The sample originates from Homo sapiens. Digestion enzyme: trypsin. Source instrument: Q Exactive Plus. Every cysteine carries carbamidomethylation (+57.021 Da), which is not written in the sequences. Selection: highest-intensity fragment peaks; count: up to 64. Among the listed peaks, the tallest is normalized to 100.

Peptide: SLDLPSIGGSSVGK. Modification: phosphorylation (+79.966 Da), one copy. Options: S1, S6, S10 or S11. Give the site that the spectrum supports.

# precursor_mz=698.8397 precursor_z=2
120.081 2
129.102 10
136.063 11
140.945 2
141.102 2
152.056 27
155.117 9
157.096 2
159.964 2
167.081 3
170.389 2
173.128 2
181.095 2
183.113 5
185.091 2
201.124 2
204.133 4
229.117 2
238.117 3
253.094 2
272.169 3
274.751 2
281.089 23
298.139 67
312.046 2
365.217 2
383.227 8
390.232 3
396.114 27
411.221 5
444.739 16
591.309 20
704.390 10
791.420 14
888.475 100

Agreement with b2 at 281.089, b3 at 396.114 and y10 at 888.475 is found for S1 but not for S6. Ion evidence (b2 at 281.089, b3 at 396.114 and y10 at 888.475) fits S1, not S10. b2 at 281.089, b3 at 396.114 and y10 at 888.475 can be matched with the modification on S1, but not with it on S11. site: S1 | peptide: S[Phospho]LDLPSIGGSSVGK.

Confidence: 0.99
Explained peaks: 129.102 -> y1-H2O, 157.096 -> VG internal, 167.081 -> PS-H2O internal, 173.128 -> SI-CO internal, 183.113 -> b2-H3PO4, 185.091 -> PS internal, 201.124 -> SI internal, 204.133 -> y2, 229.117 -> LD internal, 253.094 -> a2, 281.089 -> b2, 298.139 -> b3-H3PO4, 390.232 -> y4, 396.114 -> b3, 411.221 -> b4-H3PO4, 444.739 -> y10²⁺, 591.309 -> y7, 704.390 -> y8, 791.420 -> y9, 888.475 -> y10